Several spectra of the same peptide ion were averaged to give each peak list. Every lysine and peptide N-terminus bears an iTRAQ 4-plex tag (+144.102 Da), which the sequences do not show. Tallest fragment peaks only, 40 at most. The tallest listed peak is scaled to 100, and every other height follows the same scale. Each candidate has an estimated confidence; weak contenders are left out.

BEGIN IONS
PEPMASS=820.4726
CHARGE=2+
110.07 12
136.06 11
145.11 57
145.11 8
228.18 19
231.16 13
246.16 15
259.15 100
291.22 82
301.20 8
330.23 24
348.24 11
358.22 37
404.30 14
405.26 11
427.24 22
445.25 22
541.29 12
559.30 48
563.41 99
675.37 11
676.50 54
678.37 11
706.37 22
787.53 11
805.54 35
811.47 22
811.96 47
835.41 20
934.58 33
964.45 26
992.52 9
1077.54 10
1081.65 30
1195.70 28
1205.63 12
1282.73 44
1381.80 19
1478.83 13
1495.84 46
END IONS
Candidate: NVSNFEEIKK [near certain, 99%]
Formula: C65[13C]9H122N17[15N]3O21 | Bond coverage: 9 of 9 | Order not fixed by the main ion series: none
Fragment annotation: 145.11 = cleaved tag, 231.16 = a1, 259.15 = b1, 291.22 = y1, 330.23 = a2, 358.22 = b2, 427.24 = b3-H2O, 445.25 = b3, 541.29 = b4-H2O, 559.30 = b4, 563.41 = y2, 675.37 = b9 2+, 676.50 = y3, 678.37 = a5, 706.37 = b5, 787.53 = y4-H2O, 805.54 = y4, 811.47 = parent-H2O 2+, 811.96 = parent-NH3 2+, 835.41 = b6, 934.58 = y5, 964.45 = b7, 1077.54 = b8, 1081.65 = y6, 1195.70 = y7, 1282.73 = y8, 1381.80 = y9

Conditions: The analysed material came from Plasmodium falciparum. Fragment ions were generated by HCD.